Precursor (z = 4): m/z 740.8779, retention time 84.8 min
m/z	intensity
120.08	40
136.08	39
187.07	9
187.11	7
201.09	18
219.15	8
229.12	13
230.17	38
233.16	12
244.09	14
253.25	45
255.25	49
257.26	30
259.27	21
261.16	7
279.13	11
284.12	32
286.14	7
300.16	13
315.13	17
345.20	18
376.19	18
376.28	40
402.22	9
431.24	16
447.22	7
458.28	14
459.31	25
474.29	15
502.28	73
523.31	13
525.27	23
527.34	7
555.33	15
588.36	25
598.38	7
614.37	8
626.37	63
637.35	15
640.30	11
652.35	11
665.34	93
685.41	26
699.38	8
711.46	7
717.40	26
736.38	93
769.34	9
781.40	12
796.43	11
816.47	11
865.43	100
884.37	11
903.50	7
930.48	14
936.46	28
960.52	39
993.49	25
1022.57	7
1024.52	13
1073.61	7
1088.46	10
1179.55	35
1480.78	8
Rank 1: (tmt)-SNAYAEAGADVVFIDALGSVEEM(ox)K(tmt) - 99%
Modified residues: a TMT 6/10/11-plex tag on the N-terminus, oxidation on M23 and a TMT 6/10/11-plex tag on K24; Formula: C124[13C]8H208N28[15N]2O44S; Monoisotopic mass: 2959.4890 Da; Mass error: -2.2 ppm; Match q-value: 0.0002; Source protein: Isocitrate lyase (KIW84_036285, A0A9D4Y472); Residues: 182-205; Taxon: Pisum sativum; Precursor neutral mass: 2959.482 Da
Labelled peaks: imm(F) at 120.08; imm(Y) at 136.08; int(AD) at 187.07; int(SV) at 187.11; int(AE) at 201.09; int(ID) at 229.12; tag ion at 230.17; int(FI-CO) at 233.16; int(GAD) at 244.09; int(FI) at 261.16; int(ADV) at 286.14; int(IDA) at 300.16; int(AGAD) at 315.13; int(FID) at 376.19; y1 at 376.28; b2 at 431.24; int(FIDA) at 447.22; y2-CH4SO at 459.31; a3 at 474.29; b3 at 502.28; y2 at 523.31; y3-CH4SO at 588.36; a4 at 637.35; y3 at 652.35; b4 at 665.34; y4-CH4SO at 717.40; b5 at 736.38; y4 at 781.40; y5-CH4SO at 816.47; b6 at 865.43; y6-CH4SO at 903.50; b7 at 936.46; y7-CH4SO at 960.52; b8 at 993.49; y7 at 1024.52; y8-CH4SO at 1073.61; b10 at 1179.55

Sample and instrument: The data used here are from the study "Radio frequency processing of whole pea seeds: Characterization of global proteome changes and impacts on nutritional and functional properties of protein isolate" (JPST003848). The sample was obtained from Lathyrus oleraceus subsp. oleraceus. Experimental condition: material: seed protein isolate. The protease used was trypsin. The mass spectrometer used for acquisition was Q Exactive.